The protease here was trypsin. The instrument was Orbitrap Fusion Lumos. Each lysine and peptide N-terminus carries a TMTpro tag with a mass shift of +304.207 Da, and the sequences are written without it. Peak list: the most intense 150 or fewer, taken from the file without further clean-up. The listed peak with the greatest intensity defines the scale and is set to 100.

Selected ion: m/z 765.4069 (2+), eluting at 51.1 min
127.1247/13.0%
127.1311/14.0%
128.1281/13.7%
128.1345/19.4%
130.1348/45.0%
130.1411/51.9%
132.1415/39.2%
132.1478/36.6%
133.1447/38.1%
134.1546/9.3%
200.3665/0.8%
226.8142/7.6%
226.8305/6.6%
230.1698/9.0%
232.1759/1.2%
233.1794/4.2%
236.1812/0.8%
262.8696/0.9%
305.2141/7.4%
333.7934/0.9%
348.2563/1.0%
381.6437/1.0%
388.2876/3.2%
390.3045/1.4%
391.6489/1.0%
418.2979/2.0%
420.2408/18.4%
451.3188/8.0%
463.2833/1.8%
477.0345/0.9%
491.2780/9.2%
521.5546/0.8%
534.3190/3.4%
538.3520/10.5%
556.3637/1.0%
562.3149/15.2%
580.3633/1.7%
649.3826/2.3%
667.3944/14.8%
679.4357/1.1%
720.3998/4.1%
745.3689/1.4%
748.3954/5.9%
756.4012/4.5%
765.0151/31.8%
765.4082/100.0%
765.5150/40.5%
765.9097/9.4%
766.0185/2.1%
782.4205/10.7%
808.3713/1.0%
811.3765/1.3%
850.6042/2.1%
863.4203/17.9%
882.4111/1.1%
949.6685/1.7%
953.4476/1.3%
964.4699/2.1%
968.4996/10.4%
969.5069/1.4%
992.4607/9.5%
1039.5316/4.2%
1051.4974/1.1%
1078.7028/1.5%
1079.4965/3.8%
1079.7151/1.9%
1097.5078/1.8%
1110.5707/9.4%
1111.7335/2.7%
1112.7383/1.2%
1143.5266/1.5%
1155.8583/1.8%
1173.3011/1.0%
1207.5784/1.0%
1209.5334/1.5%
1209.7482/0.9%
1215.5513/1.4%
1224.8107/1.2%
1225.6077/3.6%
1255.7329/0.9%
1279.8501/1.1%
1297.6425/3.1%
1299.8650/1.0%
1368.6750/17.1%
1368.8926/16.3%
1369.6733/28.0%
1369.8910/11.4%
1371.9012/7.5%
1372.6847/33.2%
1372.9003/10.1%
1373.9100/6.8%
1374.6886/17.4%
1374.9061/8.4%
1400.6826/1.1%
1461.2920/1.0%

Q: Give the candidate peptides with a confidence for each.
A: {"DAAWDESK": "99%"}

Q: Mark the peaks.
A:
| m/z | ion |
|---|---|
| 451.32 | y1 |
| 538.35 | y2 |
| 667.39 | y3 |
| 782.42 | y4 |
| 968.50 | y5 |
| 1039.53 | y6 |
| 1110.57 | y7 |
| 420.24 | b1 |
| 491.28 | b2 |
| 562.31 | b3 |
| 748.40 | b4 |
| 863.42 | b5 |
| 992.46 | b6 |
| 1079.50 | b7 |
| 649.38 | y3-H2O |
| 463.28 | a2 |
| 534.32 | a3 |
| 720.40 | a4 |
| 964.47 | a6 |
| 1051.50 | a7 |
| 756.40 | parent-H2O²⁺ |
| 765.41 | parent²⁺ |
| 305.21 | whole tag |
| 127.12 | reporter ion |
| 127.13 | reporter ion |
| 128.13 | reporter ion |
| 128.13 | reporter ion |
| 130.13 | reporter ion |
| 130.14 | reporter ion |
| 132.14 | reporter ion |
| 132.15 | reporter ion |
| 133.14 | reporter ion |
| 134.15 | reporter ion |
| 765.91 | parent²⁺ isotope |
| 969.51 | y5 isotope |

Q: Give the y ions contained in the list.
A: y1, y2, y3, y4, y5, y6 and y7.

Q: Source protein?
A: L-glutamate gamma-semialdehyde dehydrogenase (putA, Q6MNK1), residues 206 to 213.